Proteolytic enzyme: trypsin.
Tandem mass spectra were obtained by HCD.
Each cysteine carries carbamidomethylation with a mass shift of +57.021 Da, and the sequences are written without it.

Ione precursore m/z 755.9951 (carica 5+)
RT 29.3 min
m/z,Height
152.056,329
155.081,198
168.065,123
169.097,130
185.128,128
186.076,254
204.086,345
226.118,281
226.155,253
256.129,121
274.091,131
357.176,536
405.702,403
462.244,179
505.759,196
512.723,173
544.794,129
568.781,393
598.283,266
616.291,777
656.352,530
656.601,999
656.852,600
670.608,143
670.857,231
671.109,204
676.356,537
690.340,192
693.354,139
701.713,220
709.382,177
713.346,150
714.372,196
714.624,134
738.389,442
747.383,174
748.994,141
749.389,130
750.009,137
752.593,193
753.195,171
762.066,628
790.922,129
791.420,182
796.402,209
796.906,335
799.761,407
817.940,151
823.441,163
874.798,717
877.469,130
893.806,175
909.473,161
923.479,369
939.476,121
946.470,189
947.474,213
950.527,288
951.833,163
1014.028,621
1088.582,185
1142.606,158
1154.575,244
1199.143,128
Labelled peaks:
- 155.08: internal GP
- 169.10: internal PA
- 185.13: internal AL
- 226.12: internal PGA
- 256.13: internal PAS
- 357.18: b4
- 544.79: y9 2+
- 598.28: b7-H2O
- 616.29: b7
- 656.85: y12-NH3 2+
- 676.36: y19 3+
- 709.38: y20 3+
- 713.35: b8
- 738.39: y21 3+
- 752.59: parent-NH3 5+
- 762.07: y22 3+
- 799.76: y23 3+
- 817.94: y15 2+
- 823.44: y24 3+
- 874.80: y26 3+
- 877.47: y16-H2O 2+
- 893.81: y27 3+
- 923.48: b10
- 951.83: y29 3+
- 1014.03: y19 2+
- 1088.58: y9
- 1142.61: y22 2+
- 1154.58: b13
- 1199.14: y23 2+
Peptide matches:
  TPASSTAPPISSGPGALASVPASHPAHGLAPHESQLHLK - 90%
Molecular formula: C166H263N49O52; Calculated monoisotopic mass: 3774.9442 Da; Intensity explained: 52%; Bond coverage: 14 of 38; Measured neutral mass: 3774.939 Da; Order taken from the database: T1-S4, S5-A7, P9-I10, P14-G15, P21-H24, P25-A30, P31-K39